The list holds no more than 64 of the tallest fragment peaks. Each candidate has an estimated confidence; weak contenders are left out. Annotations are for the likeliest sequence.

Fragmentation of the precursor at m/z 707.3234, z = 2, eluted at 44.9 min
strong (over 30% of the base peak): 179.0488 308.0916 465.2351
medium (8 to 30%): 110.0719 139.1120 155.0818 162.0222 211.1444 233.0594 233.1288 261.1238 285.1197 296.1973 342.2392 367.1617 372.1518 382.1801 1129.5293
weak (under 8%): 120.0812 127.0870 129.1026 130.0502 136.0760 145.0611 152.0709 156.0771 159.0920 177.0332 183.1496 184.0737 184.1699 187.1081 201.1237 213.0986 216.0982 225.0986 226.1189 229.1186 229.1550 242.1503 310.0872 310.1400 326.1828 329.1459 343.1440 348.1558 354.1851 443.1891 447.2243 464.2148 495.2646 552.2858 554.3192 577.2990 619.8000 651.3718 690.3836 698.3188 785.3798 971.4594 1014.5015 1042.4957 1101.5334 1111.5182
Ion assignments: y2 (285.1197), y3 (372.1518), y4 (443.1891), b7 (785.3798), b8 (971.4594), b9 (1042.4957), b10 (1129.5293), y1-H2O (130.0502), b10-H2O (1111.5182), a9 (1014.5015), a10 (1101.5334), precursor-H2O++ (698.3188), Imm-H (110.0719), Imm-W (159.0920)
Proposed peptide: [Acetyl]-ADRDATLWASHE
Probability correct: 90%
Chemical formula: C60H88N18O22 | Error: +0.1 ppm | Matched intensity: 17% | Cleavages seen: 4 of 11 | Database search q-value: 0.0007 | Protein: Serine hydroxymethyltransferase, cytosolic (Shmt1, P50431) | Observed mass: 1412.632 Da | Order taken from the database: A1-L7, H11-E12

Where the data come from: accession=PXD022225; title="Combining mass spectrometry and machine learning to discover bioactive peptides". organism=Mus musculus. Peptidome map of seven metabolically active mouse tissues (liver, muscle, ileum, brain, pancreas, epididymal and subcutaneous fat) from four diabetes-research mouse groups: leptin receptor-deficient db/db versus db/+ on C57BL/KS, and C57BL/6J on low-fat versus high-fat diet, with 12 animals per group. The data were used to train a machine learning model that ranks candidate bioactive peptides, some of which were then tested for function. These are peptides measured without any protease digest. Precursors were fragmented using HCD.